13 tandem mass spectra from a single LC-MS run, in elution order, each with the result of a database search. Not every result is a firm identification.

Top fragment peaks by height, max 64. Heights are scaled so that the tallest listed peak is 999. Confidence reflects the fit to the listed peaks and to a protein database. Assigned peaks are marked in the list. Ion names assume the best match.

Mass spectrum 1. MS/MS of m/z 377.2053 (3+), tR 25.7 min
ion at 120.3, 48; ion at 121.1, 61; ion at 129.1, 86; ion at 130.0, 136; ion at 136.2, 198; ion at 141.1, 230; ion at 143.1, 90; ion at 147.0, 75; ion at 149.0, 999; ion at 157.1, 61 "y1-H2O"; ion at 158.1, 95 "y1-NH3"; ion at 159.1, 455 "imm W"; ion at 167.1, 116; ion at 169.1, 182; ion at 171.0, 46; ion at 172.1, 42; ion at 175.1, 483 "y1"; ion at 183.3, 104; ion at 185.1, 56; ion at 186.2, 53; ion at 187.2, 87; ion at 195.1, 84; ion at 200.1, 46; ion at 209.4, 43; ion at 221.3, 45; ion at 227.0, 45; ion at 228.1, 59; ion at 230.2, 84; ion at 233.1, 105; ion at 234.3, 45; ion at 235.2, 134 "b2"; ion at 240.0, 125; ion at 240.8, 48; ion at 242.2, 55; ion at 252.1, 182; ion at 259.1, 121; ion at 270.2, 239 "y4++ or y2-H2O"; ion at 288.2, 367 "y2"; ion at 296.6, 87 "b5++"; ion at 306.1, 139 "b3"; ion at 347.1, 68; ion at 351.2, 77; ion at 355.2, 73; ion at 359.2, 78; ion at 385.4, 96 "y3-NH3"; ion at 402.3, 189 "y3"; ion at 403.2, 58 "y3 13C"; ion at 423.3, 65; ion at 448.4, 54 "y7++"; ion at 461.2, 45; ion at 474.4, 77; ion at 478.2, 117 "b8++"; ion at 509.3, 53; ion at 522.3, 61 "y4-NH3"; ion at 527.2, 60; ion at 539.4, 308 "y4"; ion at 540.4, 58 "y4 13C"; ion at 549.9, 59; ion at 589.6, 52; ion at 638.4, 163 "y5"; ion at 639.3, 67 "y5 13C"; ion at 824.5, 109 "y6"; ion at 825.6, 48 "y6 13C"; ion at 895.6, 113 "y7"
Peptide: HPAWVHNLR
Estimated confidence: very high
Other contenders: nothing close
Molecular formula: C52H76N18O11; Precursor error: -0.0 ppm; Source protein: Hemerythrin HHE cation binding domain protein (MSMEI_2929, I7FKZ9); Species: Mycolicibacterium smegmatis

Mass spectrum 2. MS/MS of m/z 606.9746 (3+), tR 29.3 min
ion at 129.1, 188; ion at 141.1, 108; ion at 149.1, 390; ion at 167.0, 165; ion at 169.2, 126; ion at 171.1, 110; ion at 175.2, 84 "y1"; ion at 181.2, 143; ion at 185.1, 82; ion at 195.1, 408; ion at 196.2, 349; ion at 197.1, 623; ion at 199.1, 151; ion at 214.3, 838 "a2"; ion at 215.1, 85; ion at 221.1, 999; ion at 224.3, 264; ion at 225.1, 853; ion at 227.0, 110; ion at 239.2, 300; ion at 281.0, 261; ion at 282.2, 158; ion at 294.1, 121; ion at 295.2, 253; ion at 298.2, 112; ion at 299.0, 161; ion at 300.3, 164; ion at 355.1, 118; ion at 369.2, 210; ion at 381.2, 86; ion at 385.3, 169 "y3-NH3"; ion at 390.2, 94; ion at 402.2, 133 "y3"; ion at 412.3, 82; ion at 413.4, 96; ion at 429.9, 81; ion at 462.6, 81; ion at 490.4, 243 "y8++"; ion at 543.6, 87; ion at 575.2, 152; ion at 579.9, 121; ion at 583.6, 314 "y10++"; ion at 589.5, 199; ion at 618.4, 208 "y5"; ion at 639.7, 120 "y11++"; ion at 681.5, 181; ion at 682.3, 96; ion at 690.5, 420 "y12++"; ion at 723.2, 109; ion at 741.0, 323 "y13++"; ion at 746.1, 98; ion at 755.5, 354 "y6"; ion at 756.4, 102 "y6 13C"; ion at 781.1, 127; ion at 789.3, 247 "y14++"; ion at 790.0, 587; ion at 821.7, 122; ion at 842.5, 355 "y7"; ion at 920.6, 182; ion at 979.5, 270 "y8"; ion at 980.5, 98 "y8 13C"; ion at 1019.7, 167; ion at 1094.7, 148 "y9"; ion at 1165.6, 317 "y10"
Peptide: QLPTTIADHSHSEINR
Estimated confidence: very high
Other contenders: nothing close
Molecular formula: C76H123N25O27; Precursor error: -0.0 ppm; Source protein: Ribosomal RNA small subunit methyltransferase A (ksgA, A0R3D9); Species: Mycolicibacterium smegmatis

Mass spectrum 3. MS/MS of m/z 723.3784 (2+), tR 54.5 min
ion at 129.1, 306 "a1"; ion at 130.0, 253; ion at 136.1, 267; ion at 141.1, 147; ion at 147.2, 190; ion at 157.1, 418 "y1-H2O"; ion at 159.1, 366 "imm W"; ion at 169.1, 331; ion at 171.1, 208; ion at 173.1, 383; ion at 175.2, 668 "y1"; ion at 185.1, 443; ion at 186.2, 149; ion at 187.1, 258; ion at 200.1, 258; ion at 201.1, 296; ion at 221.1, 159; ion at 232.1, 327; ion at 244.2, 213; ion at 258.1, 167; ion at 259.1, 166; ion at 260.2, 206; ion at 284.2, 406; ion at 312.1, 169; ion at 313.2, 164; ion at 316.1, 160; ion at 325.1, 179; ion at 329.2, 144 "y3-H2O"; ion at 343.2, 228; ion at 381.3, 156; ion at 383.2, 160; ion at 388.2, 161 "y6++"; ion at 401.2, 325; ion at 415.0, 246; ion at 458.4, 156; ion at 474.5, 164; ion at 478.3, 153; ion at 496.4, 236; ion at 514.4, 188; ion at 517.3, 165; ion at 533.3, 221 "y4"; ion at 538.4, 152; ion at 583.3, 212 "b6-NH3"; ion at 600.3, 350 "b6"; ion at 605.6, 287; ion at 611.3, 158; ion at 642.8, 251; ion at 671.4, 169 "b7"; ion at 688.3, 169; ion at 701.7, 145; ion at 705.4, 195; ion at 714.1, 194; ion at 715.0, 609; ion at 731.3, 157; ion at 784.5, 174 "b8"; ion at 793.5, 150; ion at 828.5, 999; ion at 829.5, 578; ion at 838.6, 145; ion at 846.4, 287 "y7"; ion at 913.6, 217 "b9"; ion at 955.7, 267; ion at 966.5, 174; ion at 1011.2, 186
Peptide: RGTGIDAIEWATR
Estimated confidence: high
Other contenders: nothing close
Molecular formula: C62H100N20O20; Precursor error: -0.0 ppm; Source protein: Imidazole glycerol phosphate synthase subunit HisF (hisF, A0QX87); Species: Mycolicibacterium smegmatis

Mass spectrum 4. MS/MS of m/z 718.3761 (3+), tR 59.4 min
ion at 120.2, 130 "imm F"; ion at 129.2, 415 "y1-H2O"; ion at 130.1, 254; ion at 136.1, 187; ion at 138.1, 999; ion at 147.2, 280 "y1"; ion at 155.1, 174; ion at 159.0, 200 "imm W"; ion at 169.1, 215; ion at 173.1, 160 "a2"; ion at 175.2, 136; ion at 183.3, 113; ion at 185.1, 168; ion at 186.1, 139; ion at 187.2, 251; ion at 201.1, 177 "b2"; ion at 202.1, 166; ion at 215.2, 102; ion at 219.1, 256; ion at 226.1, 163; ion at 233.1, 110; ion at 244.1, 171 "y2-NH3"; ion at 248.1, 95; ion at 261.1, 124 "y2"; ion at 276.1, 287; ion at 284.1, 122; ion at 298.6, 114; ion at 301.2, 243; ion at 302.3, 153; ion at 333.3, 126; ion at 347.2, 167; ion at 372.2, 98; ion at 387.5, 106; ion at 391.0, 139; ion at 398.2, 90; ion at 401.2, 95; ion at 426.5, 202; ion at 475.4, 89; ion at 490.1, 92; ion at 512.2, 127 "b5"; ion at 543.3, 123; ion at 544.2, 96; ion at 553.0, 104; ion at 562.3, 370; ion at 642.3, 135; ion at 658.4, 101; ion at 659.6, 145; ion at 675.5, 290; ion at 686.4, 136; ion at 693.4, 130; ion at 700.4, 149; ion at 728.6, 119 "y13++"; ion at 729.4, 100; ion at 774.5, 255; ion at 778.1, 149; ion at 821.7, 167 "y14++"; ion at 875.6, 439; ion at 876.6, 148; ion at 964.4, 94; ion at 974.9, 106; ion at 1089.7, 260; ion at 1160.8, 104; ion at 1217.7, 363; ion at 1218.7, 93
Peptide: ISDPVWSSVALHRPAEFNK
Estimated confidence: high
Other contenders: nothing close
Molecular formula: C98H149N27O28; Precursor error: -0.0 ppm; Source protein: Coproheme decarboxylase (chdC, A0QW25); Species: Mycolicibacterium smegmatis

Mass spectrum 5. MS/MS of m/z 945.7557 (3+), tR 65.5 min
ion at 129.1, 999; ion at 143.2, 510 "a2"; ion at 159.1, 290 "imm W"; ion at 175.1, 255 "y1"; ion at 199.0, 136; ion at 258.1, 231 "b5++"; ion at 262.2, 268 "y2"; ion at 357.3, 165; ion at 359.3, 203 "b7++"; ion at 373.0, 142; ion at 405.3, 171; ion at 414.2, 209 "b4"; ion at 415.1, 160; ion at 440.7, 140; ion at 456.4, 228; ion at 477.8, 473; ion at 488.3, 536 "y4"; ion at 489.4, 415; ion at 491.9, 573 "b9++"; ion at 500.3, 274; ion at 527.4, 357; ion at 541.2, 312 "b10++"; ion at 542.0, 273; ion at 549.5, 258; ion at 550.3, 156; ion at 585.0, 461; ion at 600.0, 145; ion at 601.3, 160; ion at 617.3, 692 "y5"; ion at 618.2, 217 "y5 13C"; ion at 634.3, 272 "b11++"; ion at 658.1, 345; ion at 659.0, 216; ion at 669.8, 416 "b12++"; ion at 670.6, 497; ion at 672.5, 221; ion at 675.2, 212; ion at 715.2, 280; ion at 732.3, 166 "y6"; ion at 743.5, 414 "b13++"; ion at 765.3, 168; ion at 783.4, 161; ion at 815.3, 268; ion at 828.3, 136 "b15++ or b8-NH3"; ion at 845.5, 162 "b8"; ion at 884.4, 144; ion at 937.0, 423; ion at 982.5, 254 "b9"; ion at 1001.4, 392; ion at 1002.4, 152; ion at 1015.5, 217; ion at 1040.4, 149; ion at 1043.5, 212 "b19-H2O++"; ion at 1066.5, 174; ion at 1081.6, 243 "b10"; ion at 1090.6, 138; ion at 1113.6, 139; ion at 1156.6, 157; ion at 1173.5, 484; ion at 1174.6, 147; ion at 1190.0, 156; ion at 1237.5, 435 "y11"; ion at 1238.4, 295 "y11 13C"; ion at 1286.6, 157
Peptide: GIKDTSDQHVWAFLGDGEM[+15.9949]DEPESR
Estimated confidence: very high
Other contenders: nothing close
Molecular formula: C120H179N33O45S; Precursor error: -0.0 ppm; Source protein: Pyruvate dehydrogenase E1 component (aceE, A0R0B0); Species: Mycolicibacterium smegmatis

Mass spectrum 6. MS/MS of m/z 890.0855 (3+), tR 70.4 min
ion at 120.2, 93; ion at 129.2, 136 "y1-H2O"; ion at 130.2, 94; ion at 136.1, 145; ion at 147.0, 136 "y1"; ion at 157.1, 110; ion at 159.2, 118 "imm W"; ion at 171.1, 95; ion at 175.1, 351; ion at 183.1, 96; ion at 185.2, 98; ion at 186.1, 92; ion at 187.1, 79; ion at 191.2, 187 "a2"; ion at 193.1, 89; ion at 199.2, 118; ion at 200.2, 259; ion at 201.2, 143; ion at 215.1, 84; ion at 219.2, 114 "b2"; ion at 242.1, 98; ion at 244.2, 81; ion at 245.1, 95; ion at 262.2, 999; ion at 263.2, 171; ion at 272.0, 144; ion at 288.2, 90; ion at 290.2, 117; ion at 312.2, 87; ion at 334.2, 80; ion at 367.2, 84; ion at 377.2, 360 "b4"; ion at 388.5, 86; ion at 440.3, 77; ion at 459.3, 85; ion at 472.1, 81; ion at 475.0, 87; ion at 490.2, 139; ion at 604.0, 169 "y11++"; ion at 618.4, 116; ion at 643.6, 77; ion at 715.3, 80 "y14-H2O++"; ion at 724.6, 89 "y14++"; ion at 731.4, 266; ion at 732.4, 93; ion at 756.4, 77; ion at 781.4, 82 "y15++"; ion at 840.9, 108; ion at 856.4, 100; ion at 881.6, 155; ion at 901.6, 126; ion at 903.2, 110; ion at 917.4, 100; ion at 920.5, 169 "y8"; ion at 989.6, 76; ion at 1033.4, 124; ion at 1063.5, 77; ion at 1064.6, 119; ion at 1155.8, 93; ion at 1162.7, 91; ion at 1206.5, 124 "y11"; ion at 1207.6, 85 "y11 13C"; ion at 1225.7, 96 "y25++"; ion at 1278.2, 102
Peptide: FATGGGQSSGEQNAGLSAQLMQTGWGK
Estimated confidence: high
Other contenders: nothing close
Molecular formula: C112H174N34O40S; Precursor error: -0.0 ppm

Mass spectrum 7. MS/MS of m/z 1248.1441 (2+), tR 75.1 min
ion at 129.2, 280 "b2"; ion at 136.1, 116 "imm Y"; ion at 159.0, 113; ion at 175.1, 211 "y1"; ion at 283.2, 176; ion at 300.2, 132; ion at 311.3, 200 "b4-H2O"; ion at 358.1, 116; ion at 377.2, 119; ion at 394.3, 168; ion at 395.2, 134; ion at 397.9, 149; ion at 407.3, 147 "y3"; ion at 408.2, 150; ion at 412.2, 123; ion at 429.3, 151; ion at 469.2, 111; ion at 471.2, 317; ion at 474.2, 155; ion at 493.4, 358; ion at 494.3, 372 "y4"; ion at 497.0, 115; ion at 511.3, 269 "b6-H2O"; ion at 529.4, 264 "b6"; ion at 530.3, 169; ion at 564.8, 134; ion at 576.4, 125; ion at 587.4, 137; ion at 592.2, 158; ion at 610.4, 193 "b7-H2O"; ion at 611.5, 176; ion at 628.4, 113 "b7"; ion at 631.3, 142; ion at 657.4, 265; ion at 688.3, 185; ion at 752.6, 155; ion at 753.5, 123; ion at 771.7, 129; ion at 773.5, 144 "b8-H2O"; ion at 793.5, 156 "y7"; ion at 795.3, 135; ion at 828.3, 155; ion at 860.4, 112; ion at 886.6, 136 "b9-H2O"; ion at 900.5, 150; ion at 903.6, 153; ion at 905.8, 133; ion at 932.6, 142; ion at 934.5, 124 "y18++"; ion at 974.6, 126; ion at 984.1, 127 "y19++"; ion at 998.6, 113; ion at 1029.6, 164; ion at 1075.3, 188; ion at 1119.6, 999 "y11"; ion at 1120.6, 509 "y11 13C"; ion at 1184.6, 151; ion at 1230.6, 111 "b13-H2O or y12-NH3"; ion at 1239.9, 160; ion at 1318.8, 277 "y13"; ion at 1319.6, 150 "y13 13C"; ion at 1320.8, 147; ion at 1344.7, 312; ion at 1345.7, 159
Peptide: GATVSLVYLSADAKPGATGLESTMR
Estimated confidence: high
Other contenders: nothing close
Molecular formula: C107H179N29O37S; Precursor error: -0.0 ppm; Source protein: 3-oxoacyl-acyl-carrier protein reductase FabG4 (fabG4, I7G1P3); Species: Mycolicibacterium smegmatis

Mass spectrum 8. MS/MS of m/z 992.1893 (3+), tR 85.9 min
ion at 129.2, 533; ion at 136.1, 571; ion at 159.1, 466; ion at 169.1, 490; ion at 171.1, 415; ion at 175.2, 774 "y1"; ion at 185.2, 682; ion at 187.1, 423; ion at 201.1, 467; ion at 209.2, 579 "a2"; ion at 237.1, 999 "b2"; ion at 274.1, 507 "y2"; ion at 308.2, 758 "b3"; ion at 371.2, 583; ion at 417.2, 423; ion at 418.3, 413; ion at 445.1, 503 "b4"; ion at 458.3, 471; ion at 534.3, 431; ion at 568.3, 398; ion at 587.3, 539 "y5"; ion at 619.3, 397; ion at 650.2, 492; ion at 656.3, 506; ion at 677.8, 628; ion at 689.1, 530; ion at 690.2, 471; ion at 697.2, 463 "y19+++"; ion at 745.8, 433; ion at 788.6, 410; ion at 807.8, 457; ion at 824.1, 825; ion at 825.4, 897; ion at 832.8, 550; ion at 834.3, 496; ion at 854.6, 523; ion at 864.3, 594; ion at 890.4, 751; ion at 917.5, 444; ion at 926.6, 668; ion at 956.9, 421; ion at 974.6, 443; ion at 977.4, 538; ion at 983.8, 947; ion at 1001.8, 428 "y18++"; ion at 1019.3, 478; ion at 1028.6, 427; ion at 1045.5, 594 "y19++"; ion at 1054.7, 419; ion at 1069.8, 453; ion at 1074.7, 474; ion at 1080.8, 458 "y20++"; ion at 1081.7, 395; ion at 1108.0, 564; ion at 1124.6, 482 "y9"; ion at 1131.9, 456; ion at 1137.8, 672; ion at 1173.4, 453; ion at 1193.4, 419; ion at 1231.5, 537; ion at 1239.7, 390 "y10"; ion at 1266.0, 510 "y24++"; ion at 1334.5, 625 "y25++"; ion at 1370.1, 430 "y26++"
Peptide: VHAHADAIASALGDAVVHDKFFDTVLVR
Estimated confidence: high
Other contenders: nothing close
Molecular formula: C134H208N38O39; Precursor error: -0.0 ppm; Source protein: Glycine dehydrogenase (decarboxylating) (gcvP, A0QYF7); Species: Mycolicibacterium smegmatis

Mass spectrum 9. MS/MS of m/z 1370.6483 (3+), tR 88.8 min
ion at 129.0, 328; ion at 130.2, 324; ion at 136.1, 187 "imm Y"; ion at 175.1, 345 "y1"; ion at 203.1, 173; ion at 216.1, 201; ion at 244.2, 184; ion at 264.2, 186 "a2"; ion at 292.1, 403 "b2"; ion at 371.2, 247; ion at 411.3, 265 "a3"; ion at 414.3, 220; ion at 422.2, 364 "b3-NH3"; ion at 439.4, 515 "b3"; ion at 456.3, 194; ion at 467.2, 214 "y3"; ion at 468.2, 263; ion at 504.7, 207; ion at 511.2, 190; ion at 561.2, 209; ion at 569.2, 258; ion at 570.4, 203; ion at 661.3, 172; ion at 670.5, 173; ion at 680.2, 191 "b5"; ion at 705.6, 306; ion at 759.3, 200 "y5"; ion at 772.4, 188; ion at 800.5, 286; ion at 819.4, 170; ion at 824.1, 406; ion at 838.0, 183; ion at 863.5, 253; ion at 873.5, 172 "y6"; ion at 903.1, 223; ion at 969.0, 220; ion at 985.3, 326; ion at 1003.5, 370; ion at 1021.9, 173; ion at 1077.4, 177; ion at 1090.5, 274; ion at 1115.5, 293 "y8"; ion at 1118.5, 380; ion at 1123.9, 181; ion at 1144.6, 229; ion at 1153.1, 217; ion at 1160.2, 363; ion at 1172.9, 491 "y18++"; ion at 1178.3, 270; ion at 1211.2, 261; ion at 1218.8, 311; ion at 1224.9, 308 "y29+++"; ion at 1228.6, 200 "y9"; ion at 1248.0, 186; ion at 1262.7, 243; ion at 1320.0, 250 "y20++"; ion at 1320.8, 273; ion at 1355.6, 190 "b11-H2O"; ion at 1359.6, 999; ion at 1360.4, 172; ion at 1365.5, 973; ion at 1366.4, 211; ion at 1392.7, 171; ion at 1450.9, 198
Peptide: QYFLQHVNQNTVFFHSQDEKLDYLIENEYYER
Estimated confidence: high
Other contenders: nothing close
Molecular formula: C188H265N47O58; Precursor error: -0.0 ppm; Source protein: Ribonucleoside-diphosphate reductase subunit alpha 1 (nrdE1, P0CG99); Species: Mycolicibacterium smegmatis

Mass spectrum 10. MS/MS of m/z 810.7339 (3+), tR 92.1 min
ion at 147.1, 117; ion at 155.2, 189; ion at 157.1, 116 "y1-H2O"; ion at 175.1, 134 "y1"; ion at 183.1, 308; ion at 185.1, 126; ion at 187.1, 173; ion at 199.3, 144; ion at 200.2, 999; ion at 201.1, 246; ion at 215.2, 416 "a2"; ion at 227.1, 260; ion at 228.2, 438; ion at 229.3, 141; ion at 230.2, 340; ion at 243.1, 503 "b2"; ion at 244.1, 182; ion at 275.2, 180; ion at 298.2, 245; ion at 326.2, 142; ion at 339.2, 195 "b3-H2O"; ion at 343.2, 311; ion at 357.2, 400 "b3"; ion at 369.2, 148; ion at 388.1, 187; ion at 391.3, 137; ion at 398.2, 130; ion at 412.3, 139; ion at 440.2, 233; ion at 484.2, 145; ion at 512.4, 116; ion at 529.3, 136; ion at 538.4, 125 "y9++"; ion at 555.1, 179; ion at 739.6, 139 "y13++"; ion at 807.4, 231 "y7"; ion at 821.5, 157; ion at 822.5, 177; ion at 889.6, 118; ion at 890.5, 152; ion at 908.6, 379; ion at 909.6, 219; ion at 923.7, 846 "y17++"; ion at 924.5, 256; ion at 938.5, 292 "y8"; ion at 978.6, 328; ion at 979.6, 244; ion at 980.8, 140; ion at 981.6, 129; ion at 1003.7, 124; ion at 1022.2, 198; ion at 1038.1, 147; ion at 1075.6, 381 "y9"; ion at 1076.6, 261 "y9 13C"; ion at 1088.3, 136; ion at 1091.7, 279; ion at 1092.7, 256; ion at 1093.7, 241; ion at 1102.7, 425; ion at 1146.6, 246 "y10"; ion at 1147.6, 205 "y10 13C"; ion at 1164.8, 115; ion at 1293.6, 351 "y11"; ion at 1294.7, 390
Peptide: IENLDPEAAAIFAHMGNYQAVR
Estimated confidence: very high
Other contenders: nothing close
Molecular formula: C107H164N30O33S; Precursor error: +0.0 ppm; Source protein: Putative S-adenosyl-L-methionine-dependent methyltransferase MSMEG_0095/MSMEI_0092 (MSMEG_0095, A0QNM2); Species: Mycolicibacterium smegmatis

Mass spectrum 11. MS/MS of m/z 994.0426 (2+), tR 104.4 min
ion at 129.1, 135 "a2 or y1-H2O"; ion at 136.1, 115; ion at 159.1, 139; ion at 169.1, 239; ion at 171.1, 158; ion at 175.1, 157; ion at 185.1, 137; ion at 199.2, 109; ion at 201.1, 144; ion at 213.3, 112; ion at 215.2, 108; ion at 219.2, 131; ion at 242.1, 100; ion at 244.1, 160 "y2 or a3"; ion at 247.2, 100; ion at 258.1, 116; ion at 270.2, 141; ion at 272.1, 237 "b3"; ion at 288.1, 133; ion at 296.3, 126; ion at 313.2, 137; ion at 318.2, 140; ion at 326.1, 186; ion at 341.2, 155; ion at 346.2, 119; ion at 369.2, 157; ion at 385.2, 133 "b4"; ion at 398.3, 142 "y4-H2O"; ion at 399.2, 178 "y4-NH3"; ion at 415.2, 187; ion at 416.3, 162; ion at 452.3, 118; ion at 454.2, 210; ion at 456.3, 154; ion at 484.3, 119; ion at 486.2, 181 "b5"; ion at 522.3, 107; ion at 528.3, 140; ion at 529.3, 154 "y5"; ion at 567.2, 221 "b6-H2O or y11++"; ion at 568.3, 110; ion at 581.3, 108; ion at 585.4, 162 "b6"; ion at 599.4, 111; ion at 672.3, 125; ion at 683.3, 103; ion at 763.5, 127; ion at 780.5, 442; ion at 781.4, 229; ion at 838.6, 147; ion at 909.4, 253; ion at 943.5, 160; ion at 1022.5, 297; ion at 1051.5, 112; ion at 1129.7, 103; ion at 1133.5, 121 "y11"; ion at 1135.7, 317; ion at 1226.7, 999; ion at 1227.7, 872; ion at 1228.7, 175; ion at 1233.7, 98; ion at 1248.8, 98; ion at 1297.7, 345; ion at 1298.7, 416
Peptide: VGDITVVAVTGTVDMLTAPK
Estimated confidence: high
Other contenders: LGSSVFVAPWYPPVQLAR, very low
Molecular formula: C87H151N21O29S; Precursor error: -0.0 ppm; Source protein: Anti-sigma factor antagonist (MSMEG_6127, A0R5B0); Species: Mycolicibacterium smegmatis

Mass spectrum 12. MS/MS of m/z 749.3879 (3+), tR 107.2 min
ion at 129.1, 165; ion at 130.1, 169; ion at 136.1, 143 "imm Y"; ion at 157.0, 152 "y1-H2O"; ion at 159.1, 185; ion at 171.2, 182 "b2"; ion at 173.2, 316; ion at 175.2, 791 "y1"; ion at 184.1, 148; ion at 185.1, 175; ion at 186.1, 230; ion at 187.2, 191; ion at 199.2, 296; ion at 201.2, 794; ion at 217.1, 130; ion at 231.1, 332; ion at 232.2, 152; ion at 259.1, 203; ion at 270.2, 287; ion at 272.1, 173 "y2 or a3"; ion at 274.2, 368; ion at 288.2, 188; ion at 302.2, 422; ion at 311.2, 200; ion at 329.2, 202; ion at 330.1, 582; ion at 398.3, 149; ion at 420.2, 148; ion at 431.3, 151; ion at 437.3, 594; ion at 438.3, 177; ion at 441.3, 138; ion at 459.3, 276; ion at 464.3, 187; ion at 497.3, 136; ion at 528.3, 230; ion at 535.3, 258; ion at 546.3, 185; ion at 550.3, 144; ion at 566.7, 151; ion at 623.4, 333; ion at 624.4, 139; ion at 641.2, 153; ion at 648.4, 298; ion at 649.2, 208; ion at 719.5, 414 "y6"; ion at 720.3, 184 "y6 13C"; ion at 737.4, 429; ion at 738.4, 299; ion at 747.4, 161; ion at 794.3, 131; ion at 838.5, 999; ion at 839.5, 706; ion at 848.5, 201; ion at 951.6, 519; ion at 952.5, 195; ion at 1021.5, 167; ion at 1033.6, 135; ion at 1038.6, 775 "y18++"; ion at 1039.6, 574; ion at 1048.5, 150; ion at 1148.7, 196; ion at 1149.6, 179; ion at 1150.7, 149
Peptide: VAEFLGFTEVFTSVGQVYPR
Estimated confidence: low
Other contenders: nothing close

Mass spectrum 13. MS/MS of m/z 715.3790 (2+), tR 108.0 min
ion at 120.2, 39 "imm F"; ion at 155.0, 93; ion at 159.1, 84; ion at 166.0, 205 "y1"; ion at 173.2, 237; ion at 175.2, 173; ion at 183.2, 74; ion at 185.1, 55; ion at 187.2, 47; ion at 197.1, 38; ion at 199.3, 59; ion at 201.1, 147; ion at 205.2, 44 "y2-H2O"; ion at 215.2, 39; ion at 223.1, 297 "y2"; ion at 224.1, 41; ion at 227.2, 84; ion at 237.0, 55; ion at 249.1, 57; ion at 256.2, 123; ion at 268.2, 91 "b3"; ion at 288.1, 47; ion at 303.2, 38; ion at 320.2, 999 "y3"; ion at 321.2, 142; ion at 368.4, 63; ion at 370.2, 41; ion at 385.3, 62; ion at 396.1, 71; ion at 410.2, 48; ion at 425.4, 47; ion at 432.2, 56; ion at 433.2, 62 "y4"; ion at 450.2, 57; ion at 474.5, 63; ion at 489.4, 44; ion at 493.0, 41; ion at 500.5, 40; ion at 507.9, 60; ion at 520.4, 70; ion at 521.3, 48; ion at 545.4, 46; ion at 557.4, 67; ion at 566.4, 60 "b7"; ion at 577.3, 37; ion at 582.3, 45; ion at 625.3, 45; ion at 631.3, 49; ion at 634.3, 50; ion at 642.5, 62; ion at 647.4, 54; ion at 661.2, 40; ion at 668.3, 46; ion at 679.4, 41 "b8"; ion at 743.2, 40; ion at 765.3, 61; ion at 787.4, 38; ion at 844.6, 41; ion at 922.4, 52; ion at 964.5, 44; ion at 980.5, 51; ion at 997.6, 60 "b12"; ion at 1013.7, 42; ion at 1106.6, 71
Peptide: LGPLAGGLGGFGLPGM[+15.9949]
Estimated confidence: high
Other contenders: nothing close
Molecular formula: C65H104N16O18S; Precursor error: -0.1 ppm; Source protein: Nucleoid-associated protein MSMEG_6280 (MSMEG_6280, A0R5R1); Species: Mycolicibacterium smegmatis

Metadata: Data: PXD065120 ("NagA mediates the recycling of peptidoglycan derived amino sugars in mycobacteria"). Sampled organism(s): Mycolicibacterium smegmatis. Conditions of this sample: material: whole cells; medium: Middlebrook 7H9; time: mid-exponential phase (OD600 0.8); genotype: wild type. Protease for the digest: trypsin. The measurements were made on Orbitrap Fusion. Fragment masses are of low resolution, good to about 0.5 m/z.